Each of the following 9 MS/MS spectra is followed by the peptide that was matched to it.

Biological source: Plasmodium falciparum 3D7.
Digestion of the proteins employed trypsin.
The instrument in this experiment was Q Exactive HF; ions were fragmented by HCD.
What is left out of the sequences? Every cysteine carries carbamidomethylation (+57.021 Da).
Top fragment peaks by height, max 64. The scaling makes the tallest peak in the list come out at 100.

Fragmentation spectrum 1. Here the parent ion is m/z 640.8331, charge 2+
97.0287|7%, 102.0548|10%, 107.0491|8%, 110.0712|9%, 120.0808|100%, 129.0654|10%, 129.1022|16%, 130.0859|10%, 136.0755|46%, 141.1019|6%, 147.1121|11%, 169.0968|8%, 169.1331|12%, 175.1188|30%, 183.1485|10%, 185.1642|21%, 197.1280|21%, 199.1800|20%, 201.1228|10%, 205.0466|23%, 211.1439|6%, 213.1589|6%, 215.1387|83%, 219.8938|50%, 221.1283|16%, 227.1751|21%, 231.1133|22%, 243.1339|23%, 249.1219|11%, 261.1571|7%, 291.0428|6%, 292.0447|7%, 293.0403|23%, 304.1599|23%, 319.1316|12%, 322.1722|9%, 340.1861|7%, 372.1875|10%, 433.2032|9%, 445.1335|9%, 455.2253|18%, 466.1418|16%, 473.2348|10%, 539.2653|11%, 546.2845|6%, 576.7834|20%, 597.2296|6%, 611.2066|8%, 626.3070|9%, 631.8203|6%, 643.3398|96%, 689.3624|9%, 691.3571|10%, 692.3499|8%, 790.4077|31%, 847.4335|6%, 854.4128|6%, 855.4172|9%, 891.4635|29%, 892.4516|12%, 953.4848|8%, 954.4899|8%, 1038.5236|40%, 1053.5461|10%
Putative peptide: EIFTFPIEER [very high, 99%]
Annotated peaks:
97.0287|7% "?", 102.0548|10% "a1", 107.0491|8% "?", 110.0712|9% "?", 120.0808|100% "F immonium", 129.0654|10% "?", 129.1022|16% "?", 130.0859|10% "?", 136.0755|46% "?", 141.1019|6% "?", 147.1121|11% "?", 169.0968|8% "?", 169.1331|12% "?", 175.1188|30% "y1", 183.1485|10% "internal PI-CO", 185.1642|21% "?", 197.1280|21% "?", 199.1800|20% "?", 201.1228|10% "?", 205.0466|23% "?", 211.1439|6% "internal PI", 213.1589|6% "?", 215.1387|83% "a2", 219.8938|50% "?", 221.1283|16% "internal FT-CO", 227.1751|21% "?", 231.1133|22% "internal FT-H2O", 243.1339|23% "b2", 249.1219|11% "internal FT", 261.1571|7% "internal IF", 291.0428|6% "?", 292.0447|7% "?", 293.0403|23% "?", 304.1599|23% "y2", 319.1316|12% "?", 322.1722|9% "y5^2", 340.1861|7% "internal PIE", 372.1875|10% "b3-H2O", 433.2032|9% "y3", 445.1335|9% "?", 455.2253|18% "?", 466.1418|16% "?", 473.2348|10% "b4-H2O", 539.2653|11% "?", 546.2845|6% "y4", 576.7834|20% "?", 597.2296|6% "?", 611.2066|8% "?", 626.3070|9% "y5-NH3", 631.8203|6% "prec-H2O^2", 643.3398|96% "y5", 689.3624|9% "?", 691.3571|10% "?", 692.3499|8% "?", 790.4077|31% "y6", 847.4335|6% "?", 854.4128|6% "?", 855.4172|9% "?", 891.4635|29% "y7", 892.4516|12% "?", 953.4848|8% "?", 954.4899|8% "?", 1038.5236|40% "y8", 1053.5461|10% "?"

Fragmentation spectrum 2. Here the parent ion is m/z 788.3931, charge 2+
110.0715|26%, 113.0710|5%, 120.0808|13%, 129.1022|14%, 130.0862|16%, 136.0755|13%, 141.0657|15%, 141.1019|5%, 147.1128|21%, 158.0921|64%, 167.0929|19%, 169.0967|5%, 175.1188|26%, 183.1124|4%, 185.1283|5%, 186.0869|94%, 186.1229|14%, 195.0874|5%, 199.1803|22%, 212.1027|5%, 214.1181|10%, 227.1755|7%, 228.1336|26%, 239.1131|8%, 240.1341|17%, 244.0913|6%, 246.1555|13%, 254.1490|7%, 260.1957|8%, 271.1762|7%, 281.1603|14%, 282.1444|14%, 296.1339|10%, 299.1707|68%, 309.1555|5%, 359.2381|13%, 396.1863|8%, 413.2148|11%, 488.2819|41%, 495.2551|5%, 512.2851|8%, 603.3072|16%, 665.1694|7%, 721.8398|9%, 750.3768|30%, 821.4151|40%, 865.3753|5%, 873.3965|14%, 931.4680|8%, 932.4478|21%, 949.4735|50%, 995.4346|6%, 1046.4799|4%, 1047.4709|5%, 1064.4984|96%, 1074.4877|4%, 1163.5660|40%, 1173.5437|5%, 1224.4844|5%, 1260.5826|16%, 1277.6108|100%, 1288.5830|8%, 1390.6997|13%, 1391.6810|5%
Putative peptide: NAINVDQAFDEIAR [very high, 99%]
Annotated peaks:
110.0715|26% "?", 113.0710|5% "?", 120.0808|13% "F immonium", 129.1022|14% "?", 130.0862|16% "?", 136.0755|13% "?", 141.0657|15% "?", 141.1019|5% "?", 147.1128|21% "?", 158.0921|64% "a2", 167.0929|19% "?", 169.0967|5% "?", 175.1188|26% "y1", 183.1124|4% "?", 185.1283|5% "internal AI", 186.0869|94% "b2", 186.1229|14% "internal NV-CO", 195.0874|5% "?", 199.1803|22% "?", 212.1027|5% "?", 214.1181|10% "internal NV", 227.1755|7% "?", 228.1336|26% "internal IN", 239.1131|8% "?", 240.1341|17% "?", 244.0913|6% "internal DQ", 246.1555|13% "y2", 254.1490|7% "?", 260.1957|8% "?", 271.1762|7% "a3", 281.1603|14% "b3-H2O", 282.1444|14% "b3-NH3", 296.1339|10% "?", 299.1707|68% "b3", 309.1555|5% "?", 359.2381|13% "y3", 396.1863|8% "b4-NH3", 413.2148|11% "b4", 488.2819|41% "y4", 495.2551|5% "b5-NH3", 512.2851|8% "b5", 603.3072|16% "y5", 665.1694|7% "?", 721.8398|9% "?", 750.3768|30% "y6", 821.4151|40% "y7", 865.3753|5% "?", 873.3965|14% "?", 931.4680|8% "y8-H2O", 932.4478|21% "y8-NH3", 949.4735|50% "y8", 995.4346|6% "?", 1046.4799|4% "y9-H2O", 1047.4709|5% "y9-NH3", 1064.4984|96% "y9", 1074.4877|4% "?", 1163.5660|40% "y10", 1173.5437|5% "?", 1224.4844|5% "?", 1260.5826|16% "y11-NH3", 1277.6108|100% "y11", 1288.5830|8% "?", 1390.6997|13% "y12", 1391.6810|5% "?"

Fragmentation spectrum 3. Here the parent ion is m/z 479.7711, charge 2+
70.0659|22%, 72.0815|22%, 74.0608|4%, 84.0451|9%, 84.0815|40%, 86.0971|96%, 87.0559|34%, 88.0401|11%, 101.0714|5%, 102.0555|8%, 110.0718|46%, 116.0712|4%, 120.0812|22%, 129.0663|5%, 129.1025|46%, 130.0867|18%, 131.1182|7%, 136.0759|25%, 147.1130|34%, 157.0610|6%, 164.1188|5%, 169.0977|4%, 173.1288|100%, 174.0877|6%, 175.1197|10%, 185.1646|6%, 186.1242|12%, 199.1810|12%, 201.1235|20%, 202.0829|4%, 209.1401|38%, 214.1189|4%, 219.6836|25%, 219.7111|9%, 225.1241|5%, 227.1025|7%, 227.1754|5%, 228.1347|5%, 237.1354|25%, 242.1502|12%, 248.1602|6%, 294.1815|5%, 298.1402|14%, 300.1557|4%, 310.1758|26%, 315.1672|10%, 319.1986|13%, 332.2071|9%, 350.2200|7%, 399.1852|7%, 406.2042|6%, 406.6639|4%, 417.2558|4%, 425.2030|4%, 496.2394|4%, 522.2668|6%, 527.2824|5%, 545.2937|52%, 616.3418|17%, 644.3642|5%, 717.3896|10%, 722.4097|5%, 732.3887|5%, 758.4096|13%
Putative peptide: HVILADYK [very high, 99%]
Annotated peaks:
70.0659|22% "?", 72.0815|22% "V immonium", 74.0608|4% "?", 84.0451|9% "?", 84.0815|40% "K-NH3 immonium", 86.0971|96% "L/I immonium", 87.0559|34% "?", 88.0401|11% "D immonium", 101.0714|5% "?", 102.0555|8% "?", 110.0718|46% "H immonium", 116.0712|4% "?", 120.0812|22% "?", 129.0663|5% "?", 129.1025|46% "y1-H2O", 130.0867|18% "y1-NH3", 131.1182|7% "?", 136.0759|25% "Y immonium", 147.1130|34% "y1", 157.0610|6% "?", 164.1188|5% "?", 169.0977|4% "?", 173.1288|100% "?", 174.0877|6% "?", 175.1197|10% "?", 185.1646|6% "?", 186.1242|12% "?", 199.1810|12% "?", 201.1235|20% "?", 202.0829|4% "?", 209.1401|38% "a2", 214.1189|4% "?", 219.6836|25% "?", 219.7111|9% "?", 225.1241|5% "?", 227.1025|7% "?", 227.1754|5% "?", 228.1347|5% "?", 237.1354|25% "b2", 242.1502|12% "?", 248.1602|6% "?", 294.1815|5% "?", 298.1402|14% "?", 300.1557|4% "internal LAD", 310.1758|26% "y2", 315.1672|10% "?", 319.1986|13% "?", 332.2071|9% "b3-H2O", 350.2200|7% "b3", 399.1852|7% "?", 406.2042|6% "?", 406.6639|4% "?", 417.2558|4% "?", 425.2030|4% "y3", 496.2394|4% "y4", 522.2668|6% "?", 527.2824|5% "?", 545.2937|52% "?", 616.3418|17% "?", 644.3642|5% "?", 717.3896|10% "?", 722.4097|5% "y6", 732.3887|5% "?", 758.4096|13% "?"

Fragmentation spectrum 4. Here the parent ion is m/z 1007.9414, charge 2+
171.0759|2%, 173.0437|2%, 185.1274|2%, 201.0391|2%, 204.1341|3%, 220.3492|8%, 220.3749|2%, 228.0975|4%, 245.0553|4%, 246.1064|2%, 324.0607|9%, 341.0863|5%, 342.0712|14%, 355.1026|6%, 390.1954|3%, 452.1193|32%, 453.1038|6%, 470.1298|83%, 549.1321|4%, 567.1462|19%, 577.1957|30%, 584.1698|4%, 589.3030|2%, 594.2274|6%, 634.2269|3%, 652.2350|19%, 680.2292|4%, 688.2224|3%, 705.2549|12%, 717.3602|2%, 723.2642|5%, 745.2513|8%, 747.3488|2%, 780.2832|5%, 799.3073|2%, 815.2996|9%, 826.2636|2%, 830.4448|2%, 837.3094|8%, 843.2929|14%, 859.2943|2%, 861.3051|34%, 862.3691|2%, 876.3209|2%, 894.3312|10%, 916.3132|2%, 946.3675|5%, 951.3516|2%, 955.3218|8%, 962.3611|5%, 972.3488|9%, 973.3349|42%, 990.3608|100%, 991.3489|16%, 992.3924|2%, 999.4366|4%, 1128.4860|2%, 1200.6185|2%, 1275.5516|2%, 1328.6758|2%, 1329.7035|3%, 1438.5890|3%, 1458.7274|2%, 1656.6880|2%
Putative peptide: STGISMYFEHDLEDGEGK [high, 90%]
Annotated peaks:
171.0759|2% "b2-H2O", 173.0437|2% "?", 185.1274|2% "?", 201.0391|2% "?", 204.1341|3% "y2", 220.3492|8% "?", 220.3749|2% "?", 228.0975|4% "b3-H2O", 245.0553|4% "?", 246.1064|2% "b3", 324.0607|9% "?", 341.0863|5% "?", 342.0712|14% "?", 355.1026|6% "?", 390.1954|3% "y4", 452.1193|32% "?", 453.1038|6% "?", 470.1298|83% "?", 549.1321|4% "?", 567.1462|19% "?", 577.1957|30% "?", 584.1698|4% "?", 589.3030|2% "?", 594.2274|6% "?", 634.2269|3% "?", 652.2350|19% "?", 680.2292|4% "?", 688.2224|3% "?", 705.2549|12% "?", 717.3602|2% "?", 723.2642|5% "?", 745.2513|8% "?", 747.3488|2% "y7", 780.2832|5% "?", 799.3073|2% "?", 815.2996|9% "?", 826.2636|2% "?", 830.4448|2% "?", 837.3094|8% "?", 843.2929|14% "?", 859.2943|2% "?", 861.3051|34% "?", 862.3691|2% "y8", 876.3209|2% "?", 894.3312|10% "?", 916.3132|2% "?", 946.3675|5% "?", 951.3516|2% "?", 955.3218|8% "?", 962.3611|5% "?", 972.3488|9% "?", 973.3349|42% "?", 990.3608|100% "?", 991.3489|16% "?", 992.3924|2% "?", 999.4366|4% "y9", 1128.4860|2% "y10", 1200.6185|2% "?", 1275.5516|2% "y11", 1328.6758|2% "?", 1329.7035|3% "?", 1438.5890|3% "y12", 1458.7274|2% "?", 1656.6880|2% "y14"

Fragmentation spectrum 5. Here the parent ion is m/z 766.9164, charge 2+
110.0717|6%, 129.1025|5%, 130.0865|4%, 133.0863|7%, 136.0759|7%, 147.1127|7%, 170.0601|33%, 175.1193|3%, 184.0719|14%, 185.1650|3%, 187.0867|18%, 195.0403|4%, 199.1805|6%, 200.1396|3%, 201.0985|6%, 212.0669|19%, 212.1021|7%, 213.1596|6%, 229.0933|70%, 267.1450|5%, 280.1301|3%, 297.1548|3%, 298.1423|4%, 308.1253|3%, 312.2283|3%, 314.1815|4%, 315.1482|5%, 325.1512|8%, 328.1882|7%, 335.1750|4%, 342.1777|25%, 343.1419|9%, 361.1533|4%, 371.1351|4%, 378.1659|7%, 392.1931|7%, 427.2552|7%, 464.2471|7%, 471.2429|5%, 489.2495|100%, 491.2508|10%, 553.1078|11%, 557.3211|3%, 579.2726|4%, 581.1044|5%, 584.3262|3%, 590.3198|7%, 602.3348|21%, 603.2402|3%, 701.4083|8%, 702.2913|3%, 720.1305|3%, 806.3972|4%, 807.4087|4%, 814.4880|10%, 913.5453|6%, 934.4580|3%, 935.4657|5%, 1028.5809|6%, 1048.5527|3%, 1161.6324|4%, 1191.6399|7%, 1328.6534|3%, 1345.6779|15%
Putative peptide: NNIYDVLVIPGGMK [high, 90%]
Annotated peaks:
110.0717|6% "?", 129.1025|5% "y1-H2O", 130.0865|4% "y1-NH3", 133.0863|7% "?", 136.0759|7% "Y immonium", 147.1127|7% "y1", 170.0601|33% "?", 175.1193|3% "?", 184.0719|14% "?", 185.1650|3% "internal VL-CO", 187.0867|18% "?", 195.0403|4% "?", 199.1805|6% "?", 200.1396|3% "?", 201.0985|6% "a2", 212.0669|19% "b2-NH3", 212.1021|7% "internal PGG", 213.1596|6% "internal VL", 229.0933|70% "b2", 267.1450|5% "?", 280.1301|3% "?", 297.1548|3% "?", 298.1423|4% "?", 308.1253|3% "?", 312.2283|3% "internal VLV", 314.1815|4% "a3", 315.1482|5% "?", 325.1512|8% "b3-NH3", 328.1882|7% "internal DVL", 335.1750|4% "y3", 342.1777|25% "b3", 343.1419|9% "internal PGGM", 361.1533|4% "?", 371.1351|4% "?", 378.1659|7% "internal YDV", 392.1931|7% "y4", 427.2552|7% "internal DVLV", 464.2471|7% "?", 471.2429|5% "?", 489.2495|100% "y5", 491.2508|10% "internal IYDV", 553.1078|11% "?", 557.3211|3% "?", 579.2726|4% "?", 581.1044|5% "?", 584.3262|3% "?", 590.3198|7% "?", 602.3348|21% "y6", 603.2402|3% "b5-NH3", 701.4083|8% "y7", 702.2913|3% "?", 720.1305|3% "?", 806.3972|4% "?", 807.4087|4% "?", 814.4880|10% "y8", 913.5453|6% "y9", 934.4580|3% "?", 935.4657|5% "?", 1028.5809|6% "y10", 1048.5527|3% "?", 1161.6324|4% "?", 1191.6399|7% "y11", 1328.6534|3% "?", 1345.6779|15% "?"

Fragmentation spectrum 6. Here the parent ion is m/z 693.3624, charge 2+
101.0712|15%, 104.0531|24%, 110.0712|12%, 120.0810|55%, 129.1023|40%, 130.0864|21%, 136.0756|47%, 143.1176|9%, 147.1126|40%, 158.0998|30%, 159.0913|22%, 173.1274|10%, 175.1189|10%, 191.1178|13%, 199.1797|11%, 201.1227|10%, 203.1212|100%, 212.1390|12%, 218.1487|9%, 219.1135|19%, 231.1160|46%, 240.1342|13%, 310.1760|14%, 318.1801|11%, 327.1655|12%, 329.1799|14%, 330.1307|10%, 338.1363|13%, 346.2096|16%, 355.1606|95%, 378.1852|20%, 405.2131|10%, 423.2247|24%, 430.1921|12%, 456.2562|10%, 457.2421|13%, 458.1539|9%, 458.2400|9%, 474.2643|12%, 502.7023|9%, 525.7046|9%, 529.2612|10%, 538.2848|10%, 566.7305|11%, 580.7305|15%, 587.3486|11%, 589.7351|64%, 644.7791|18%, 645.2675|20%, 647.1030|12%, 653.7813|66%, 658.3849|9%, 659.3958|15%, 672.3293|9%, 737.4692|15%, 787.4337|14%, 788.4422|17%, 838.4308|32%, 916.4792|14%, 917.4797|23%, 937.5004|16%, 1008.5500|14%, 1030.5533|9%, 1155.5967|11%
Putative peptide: MVFAVSNVEVYK [very high, 99%]
Annotated peaks:
101.0712|15% "?", 104.0531|24% "M immonium", 110.0712|12% "?", 120.0810|55% "F immonium", 129.1023|40% "y1-H2O", 130.0864|21% "y1-NH3", 136.0756|47% "Y immonium", 143.1176|9% "?", 147.1126|40% "y1", 158.0998|30% "?", 159.0913|22% "?", 173.1274|10% "?", 175.1189|10% "?", 191.1178|13% "?", 199.1797|11% "?", 201.1227|10% "?", 203.1212|100% "a2", 212.1390|12% "?", 218.1487|9% "?", 219.1135|19% "?", 231.1160|46% "b2", 240.1342|13% "?", 310.1760|14% "y2", 318.1801|11% "internal VFA", 327.1655|12% "?", 329.1799|14% "?", 330.1307|10% "?", 338.1363|13% "?", 346.2096|16% "?", 355.1606|95% "?", 378.1852|20% "b3", 405.2131|10% "internal FAVS", 423.2247|24% "?", 430.1921|12% "internal SNVE", 456.2562|10% "?", 457.2421|13% "?", 458.1539|9% "?", 458.2400|9% "?", 474.2643|12% "?", 502.7023|9% "?", 525.7046|9% "?", 529.2612|10% "?", 538.2848|10% "y4", 566.7305|11% "?", 580.7305|15% "?", 587.3486|11% "?", 589.7351|64% "?", 644.7791|18% "?", 645.2675|20% "?", 647.1030|12% "?", 653.7813|66% "?", 658.3849|9% "?", 659.3958|15% "?", 672.3293|9% "?", 737.4692|15% "?", 787.4337|14% "?", 788.4422|17% "?", 838.4308|32% "y7", 916.4792|14% "?", 917.4797|23% "?", 937.5004|16% "y8", 1008.5500|14% "?", 1030.5533|9% "?", 1155.5967|11% "y10"

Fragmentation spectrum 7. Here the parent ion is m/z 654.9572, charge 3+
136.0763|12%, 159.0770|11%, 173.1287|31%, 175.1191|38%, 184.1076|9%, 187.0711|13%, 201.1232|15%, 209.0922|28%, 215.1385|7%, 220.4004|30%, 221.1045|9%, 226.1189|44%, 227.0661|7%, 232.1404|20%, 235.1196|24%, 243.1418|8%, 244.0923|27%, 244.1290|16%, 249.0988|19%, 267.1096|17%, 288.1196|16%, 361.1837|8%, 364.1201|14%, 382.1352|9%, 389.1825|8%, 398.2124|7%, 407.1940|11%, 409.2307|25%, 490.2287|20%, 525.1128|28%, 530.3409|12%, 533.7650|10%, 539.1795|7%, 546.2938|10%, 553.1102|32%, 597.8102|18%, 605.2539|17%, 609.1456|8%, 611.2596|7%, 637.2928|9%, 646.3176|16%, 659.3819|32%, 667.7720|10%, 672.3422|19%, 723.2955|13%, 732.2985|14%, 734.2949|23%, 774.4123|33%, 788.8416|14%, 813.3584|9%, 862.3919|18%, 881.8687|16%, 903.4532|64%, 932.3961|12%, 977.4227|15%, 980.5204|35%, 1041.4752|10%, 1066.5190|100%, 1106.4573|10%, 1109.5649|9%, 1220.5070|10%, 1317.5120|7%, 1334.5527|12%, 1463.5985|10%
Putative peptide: VTGEIENNEDKEDEEGR [very high, 99%]
Annotated peaks:
136.0763|12% "?", 159.0770|11% "?", 173.1287|31% "a2", 175.1191|38% "y1", 184.1076|9% "?", 187.0711|13% "?", 201.1232|15% "b2", 209.0922|28% "?", 215.1385|7% "?", 220.4004|30% "?", 221.1045|9% "?", 226.1189|44% "?", 227.0661|7% "?", 232.1404|20% "y2", 235.1196|24% "?", 243.1418|8% "?", 244.0923|27% "?", 244.1290|16% "?", 249.0988|19% "?", 267.1096|17% "?", 288.1196|16% "internal TGE", 361.1837|8% "y3", 364.1201|14% "?", 382.1352|9% "?", 389.1825|8% "?", 398.2124|7% "?", 407.1940|11% "?", 409.2307|25% "?", 490.2287|20% "y4", 525.1128|28% "?", 530.3409|12% "?", 533.7650|10% "?", 539.1795|7% "?", 546.2938|10% "?", 553.1102|32% "?", 597.8102|18% "?", 605.2539|17% "y5", 609.1456|8% "?", 611.2596|7% "?", 637.2928|9% "?", 646.3176|16% "?", 659.3819|32% "?", 667.7720|10% "y11^2", 672.3422|19% "?", 723.2955|13% "y12-H2O^2", 732.2985|14% "y12^2", 734.2949|23% "y6", 774.4123|33% "?", 788.8416|14% "y13^2", 813.3584|9% "?", 862.3919|18% "y7", 881.8687|16% "y15^2", 903.4532|64% "?", 932.3961|12% "y16^2", 977.4227|15% "y8", 980.5204|35% "?", 1041.4752|10% "?", 1066.5190|100% "?", 1106.4573|10% "y9", 1109.5649|9% "?", 1220.5070|10% "y10", 1317.5120|7% "y11-NH3", 1334.5527|12% "y11", 1463.5985|10% "y12"

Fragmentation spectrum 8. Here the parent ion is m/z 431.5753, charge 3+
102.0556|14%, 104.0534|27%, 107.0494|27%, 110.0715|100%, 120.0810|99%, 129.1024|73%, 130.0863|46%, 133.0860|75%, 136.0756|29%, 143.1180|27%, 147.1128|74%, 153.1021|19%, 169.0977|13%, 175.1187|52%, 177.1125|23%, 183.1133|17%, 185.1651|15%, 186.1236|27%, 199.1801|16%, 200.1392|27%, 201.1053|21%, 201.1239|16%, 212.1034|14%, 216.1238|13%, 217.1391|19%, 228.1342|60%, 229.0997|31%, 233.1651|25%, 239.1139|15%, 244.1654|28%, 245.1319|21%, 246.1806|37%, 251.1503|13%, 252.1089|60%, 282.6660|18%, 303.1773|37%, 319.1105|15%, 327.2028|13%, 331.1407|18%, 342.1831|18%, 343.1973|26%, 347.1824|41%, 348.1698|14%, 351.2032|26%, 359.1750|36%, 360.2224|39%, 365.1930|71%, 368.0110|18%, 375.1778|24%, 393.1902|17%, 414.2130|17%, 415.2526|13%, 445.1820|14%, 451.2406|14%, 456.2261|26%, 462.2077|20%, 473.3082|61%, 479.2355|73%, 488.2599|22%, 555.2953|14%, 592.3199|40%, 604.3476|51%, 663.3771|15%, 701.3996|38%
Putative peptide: NLHNLPMLNVK [very high, 99%]
Annotated peaks:
102.0556|14% "?", 104.0534|27% "M immonium", 107.0494|27% "?", 110.0715|100% "H immonium", 120.0810|99% "?", 129.1024|73% "y1-H2O", 130.0863|46% "y1-NH3", 133.0860|75% "?", 136.0756|29% "?", 143.1180|27% "?", 147.1128|74% "y1", 153.1021|19% "?", 169.0977|13% "?", 175.1187|52% "?", 177.1125|23% "?", 183.1133|17% "?", 185.1651|15% "?", 186.1236|27% "?", 199.1801|16% "?", 200.1392|27% "a2", 201.1053|21% "internal PM-CO", 201.1239|16% "?", 212.1034|14% "?", 216.1238|13% "?", 217.1391|19% "?", 228.1342|60% "b2", 229.0997|31% "internal PM", 233.1651|25% "?", 239.1139|15% "?", 244.1654|28% "?", 245.1319|21% "internal ML", 246.1806|37% "y2", 251.1503|13% "internal LH", 252.1089|60% "internal HN", 282.6660|18% "?", 303.1773|37% "?", 319.1105|15% "?", 327.2028|13% "internal LNV", 331.1407|18% "?", 342.1831|18% "internal LPM", 343.1973|26% "y3-NH3", 347.1824|41% "b3-H2O", 348.1698|14% "b3-NH3", 351.2032|26% "y6^2", 359.1750|36% "internal MLN", 360.2224|39% "y3", 365.1930|71% "b3", 368.0110|18% "?", 375.1778|24% "?", 393.1902|17% "?", 414.2130|17% "?", 415.2526|13% "?", 445.1820|14% "?", 451.2406|14% "a4", 456.2261|26% "internal NLPM", 462.2077|20% "b4-NH3", 473.3082|61% "y4", 479.2355|73% "b4", 488.2599|22% "?", 555.2953|14% "internal PMLNV", 592.3199|40% "b5", 604.3476|51% "y5", 663.3771|15% "?", 701.3996|38% "y6"

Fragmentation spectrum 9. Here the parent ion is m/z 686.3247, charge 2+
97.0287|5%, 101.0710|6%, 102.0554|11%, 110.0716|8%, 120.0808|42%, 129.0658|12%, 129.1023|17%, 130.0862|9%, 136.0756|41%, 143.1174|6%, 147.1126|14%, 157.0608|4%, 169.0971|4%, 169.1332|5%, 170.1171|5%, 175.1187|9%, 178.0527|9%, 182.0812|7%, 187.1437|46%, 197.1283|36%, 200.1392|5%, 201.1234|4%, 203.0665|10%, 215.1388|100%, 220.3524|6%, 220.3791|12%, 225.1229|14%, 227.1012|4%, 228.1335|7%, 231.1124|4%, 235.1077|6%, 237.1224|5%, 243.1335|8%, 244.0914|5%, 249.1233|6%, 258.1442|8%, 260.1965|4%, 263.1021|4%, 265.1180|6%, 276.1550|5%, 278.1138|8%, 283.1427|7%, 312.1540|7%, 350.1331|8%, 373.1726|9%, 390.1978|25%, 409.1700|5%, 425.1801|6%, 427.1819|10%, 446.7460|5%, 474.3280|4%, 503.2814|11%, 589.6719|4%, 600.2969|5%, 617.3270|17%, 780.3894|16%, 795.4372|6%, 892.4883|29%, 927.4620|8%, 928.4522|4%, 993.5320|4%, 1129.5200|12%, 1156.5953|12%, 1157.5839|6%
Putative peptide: EISDFYNINEK [very high, 99%]
Annotated peaks:
97.0287|5% "?", 101.0710|6% "?", 102.0554|11% "a1", 110.0716|8% "?", 120.0808|42% "F immonium", 129.0658|12% "?", 129.1023|17% "y1-H2O", 130.0862|9% "y1-NH3", 136.0756|41% "Y immonium", 143.1174|6% "?", 147.1126|14% "y1", 157.0608|4% "?", 169.0971|4% "?", 169.1332|5% "?", 170.1171|5% "?", 175.1187|9% "?", 178.0527|9% "?", 182.0812|7% "?", 187.1437|46% "?", 197.1283|36% "?", 200.1392|5% "internal NI-CO", 201.1234|4% "internal IS", 203.0665|10% "internal SD", 215.1388|100% "a2", 220.3524|6% "?", 220.3791|12% "?", 225.1229|14% "b2-H2O", 227.1012|4% "?", 228.1335|7% "internal NI", 231.1124|4% "?", 235.1077|6% "internal DF-CO", 237.1224|5% "?", 243.1335|8% "b2", 244.0914|5% "internal NE", 249.1233|6% "?", 258.1442|8% "y2-H2O", 260.1965|4% "?", 263.1021|4% "internal DF", 265.1180|6% "?", 276.1550|5% "y2", 278.1138|8% "internal YN", 283.1427|7% "?", 312.1540|7% "b3-H2O", 350.1331|8% "internal SDF", 373.1726|9% "y3-NH3", 390.1978|25% "y3", 409.1700|5% "?", 425.1801|6% "internal FYN", 427.1819|10% "b4-H2O", 446.7460|5% "?", 474.3280|4% "?", 503.2814|11% "y4", 589.6719|4% "?", 600.2969|5% "y5-NH3", 617.3270|17% "y5", 780.3894|16% "y6", 795.4372|6% "?", 892.4883|29% "?", 927.4620|8% "y7", 928.4522|4% "?", 993.5320|4% "?", 1129.5200|12% "y9", 1156.5953|12% "?", 1157.5839|6% "?"